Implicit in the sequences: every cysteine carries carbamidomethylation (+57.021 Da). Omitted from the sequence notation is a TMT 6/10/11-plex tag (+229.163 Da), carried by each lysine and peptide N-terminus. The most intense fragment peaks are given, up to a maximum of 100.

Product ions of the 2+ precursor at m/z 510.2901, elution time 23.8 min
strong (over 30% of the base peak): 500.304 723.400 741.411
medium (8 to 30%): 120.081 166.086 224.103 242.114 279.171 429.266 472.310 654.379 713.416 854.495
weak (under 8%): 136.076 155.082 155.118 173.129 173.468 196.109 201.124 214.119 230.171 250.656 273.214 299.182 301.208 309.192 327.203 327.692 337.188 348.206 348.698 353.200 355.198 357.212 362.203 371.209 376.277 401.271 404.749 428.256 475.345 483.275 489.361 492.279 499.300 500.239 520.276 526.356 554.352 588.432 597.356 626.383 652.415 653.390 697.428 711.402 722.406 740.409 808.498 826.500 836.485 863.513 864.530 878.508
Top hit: AQAPGSLF (confidence 99%)
Elemental formula: C44[13C]4H75N10[15N]O13; Explained intensity: 86%; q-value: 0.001; Source protein: Translocon Sec61/SecY plug domain-containing protein (CHLRE_03g171350v5, A8IEL6); Protein's organism: Chlamydomonas reinhardtii; Observed mass: 1018.566 Da; Residues whose order the peaks leave open: none
Peak identities: {"120.081": "imm(F)", "155.082": "int(PG)", "166.086": "y1", "173.129": "int(SL-CO)", "201.124": "int(SL)", "224.103": "int(PGS-H2O)", "230.171": "whole tag", "242.114": "int(PGS)", "273.214": "a1", "279.171": "y2", "301.208": "b1", "355.198": "int(PGSL)", "401.271": "a2", "429.266": "b2", "472.310": "a3", "483.275": "b3-NH3", "500.304": "b3", "520.276": "y5", "597.356": "b4", "626.383": "a5", "654.379": "b5", "713.416": "a6", "723.400": "b6-H2O", "741.411": "b6", "826.500": "a7", "836.485": "b7-H2O", "854.495": "b7"}

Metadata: Species sampled: Chlamydomonas reinhardtii. The sample: material: extracellular vesicles from culture medium. Digestion: trypsin. The fragmentation method was HCD, and the measurements were made on Orbitrap Fusion.